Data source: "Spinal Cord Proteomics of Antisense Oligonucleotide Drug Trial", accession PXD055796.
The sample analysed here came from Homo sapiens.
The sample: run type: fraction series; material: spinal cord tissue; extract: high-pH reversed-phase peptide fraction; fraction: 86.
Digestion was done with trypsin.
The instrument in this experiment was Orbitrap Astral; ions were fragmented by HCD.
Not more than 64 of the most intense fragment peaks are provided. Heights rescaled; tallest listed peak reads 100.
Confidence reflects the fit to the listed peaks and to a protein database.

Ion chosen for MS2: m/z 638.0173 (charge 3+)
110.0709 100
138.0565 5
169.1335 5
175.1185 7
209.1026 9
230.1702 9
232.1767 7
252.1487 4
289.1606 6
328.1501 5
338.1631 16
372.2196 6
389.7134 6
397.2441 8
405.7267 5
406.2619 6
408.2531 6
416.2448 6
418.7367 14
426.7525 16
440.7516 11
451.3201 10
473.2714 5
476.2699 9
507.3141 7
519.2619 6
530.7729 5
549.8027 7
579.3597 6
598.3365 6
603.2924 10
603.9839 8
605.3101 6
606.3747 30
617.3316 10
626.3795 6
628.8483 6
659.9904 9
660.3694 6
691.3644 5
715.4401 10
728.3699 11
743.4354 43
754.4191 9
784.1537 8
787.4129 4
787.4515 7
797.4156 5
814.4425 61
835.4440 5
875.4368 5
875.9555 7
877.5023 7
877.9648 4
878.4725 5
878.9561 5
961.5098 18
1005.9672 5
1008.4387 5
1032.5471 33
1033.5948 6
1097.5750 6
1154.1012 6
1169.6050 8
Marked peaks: y(1) +R = 175.1185, y(2) +N = 289.1606, y(7) = 814.4425, y(8) +F = 961.5098, y(9) +A = 1032.5471, y(10) +H = 1169.6050, b(1) +[TMTpro]-T = 406.2619, b(2) +T = 507.3141, b(3) +V = 606.3747, b(4) +H = 743.4354, b(4)(2+) = 372.2196, b(5)(2+) +H = 440.7516, b(6)(2+) +A = 476.2699, b(7)(2+) +F = 549.8027, b(8)(2+) +P = 598.3365, y(7)-NH3 = 797.4156, a(4) = 715.4401, HA internal = 209.1026, PVVT internal = 397.2441, imm H = 110.0709
Proposed peptides:
1. [TMTpro]-TTVHHAFPVVTENR | 0.99
PTMs: a TMTpro tag on the N-terminus | Monoisotopic mass: 1911.0287 Da | Share of listed intensity explained: 56% | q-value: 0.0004 | Protein's organism: Homo sapiens | Neutral mass: 1911.030 Da